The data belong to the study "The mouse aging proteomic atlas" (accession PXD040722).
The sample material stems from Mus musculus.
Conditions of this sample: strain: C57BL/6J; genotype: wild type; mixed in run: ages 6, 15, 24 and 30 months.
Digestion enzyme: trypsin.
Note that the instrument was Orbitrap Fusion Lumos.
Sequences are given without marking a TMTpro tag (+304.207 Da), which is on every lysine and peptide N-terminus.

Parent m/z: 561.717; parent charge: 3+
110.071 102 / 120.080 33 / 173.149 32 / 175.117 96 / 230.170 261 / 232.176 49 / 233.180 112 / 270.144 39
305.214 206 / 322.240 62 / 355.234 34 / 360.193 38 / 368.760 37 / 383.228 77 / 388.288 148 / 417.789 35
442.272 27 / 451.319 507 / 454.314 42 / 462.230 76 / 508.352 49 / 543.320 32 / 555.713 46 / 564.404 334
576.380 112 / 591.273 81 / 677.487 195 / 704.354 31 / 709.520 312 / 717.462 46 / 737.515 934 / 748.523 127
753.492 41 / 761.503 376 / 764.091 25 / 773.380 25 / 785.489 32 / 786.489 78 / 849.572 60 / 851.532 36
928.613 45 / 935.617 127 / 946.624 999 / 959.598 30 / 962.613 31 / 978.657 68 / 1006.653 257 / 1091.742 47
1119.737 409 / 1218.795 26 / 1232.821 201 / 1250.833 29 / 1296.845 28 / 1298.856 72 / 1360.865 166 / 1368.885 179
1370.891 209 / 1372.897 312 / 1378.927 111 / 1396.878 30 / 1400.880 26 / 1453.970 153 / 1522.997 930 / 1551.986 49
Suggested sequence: KPTALLK - 99%
Chemical formula: C60[13C]21H142N12[15N]6O18 | Share of listed intensity explained: 53% | Backbone bonds with an ion: 6 of 6 | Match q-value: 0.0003 | Protein: Titin (Ttn, A2ASS6) | Position in protein: 10977-10983 | Species: Mus musculus | Neutral mass: 1682.129 Da | Order not fixed by the main ion series: none
Peak identities:
110.071 102 = ? / 120.080 33 = ? / 173.149 32 = ? / 175.117 96 = ? / 230.170 261 = ? / 232.176 49 = ? / 233.180 112 = ? / 270.144 39 = int. PTA
305.214 206 = tag ion / 322.240 62 = ? / 355.234 34 = ? / 360.193 38 = ? / 368.760 37 = ? / 383.228 77 = int. PTAL / 388.288 148 = ? / 417.789 35 = b2^2+
442.272 27 = ? / 451.319 507 = y1 / 454.314 42 = ? / 462.230 76 = ? / 508.352 49 = ? / 543.320 32 = ? / 555.713 46 = parent-H2O^3+ / 564.404 334 = y2
576.380 112 = ? / 591.273 81 = ? / 677.487 195 = y3 / 704.354 31 = ? / 709.520 312 = a1 / 717.462 46 = ? / 737.515 934 = b1 / 748.523 127 = y4
753.492 41 = ? / 761.503 376 = ? / 764.091 25 = ? / 773.380 25 = ? / 785.489 32 = ? / 786.489 78 = ? / 849.572 60 = y5 / 851.532 36 = ?
928.613 45 = y6-H2O / 935.617 127 = b3 / 946.624 999 = y6 / 959.598 30 = ? / 962.613 31 = ? / 978.657 68 = a4 / 1006.653 257 = b4 / 1091.742 47 = a5
1119.737 409 = b5 / 1218.795 26 = ? / 1232.821 201 = b6 / 1250.833 29 = ? / 1296.845 28 = ? / 1298.856 72 = ? / 1360.865 166 = ? / 1368.885 179 = ?
1370.891 209 = ? / 1372.897 312 = ? / 1378.927 111 = ? / 1396.878 30 = ? / 1400.880 26 = ? / 1453.970 153 = ? / 1522.997 930 = ? / 1551.986 49 = ?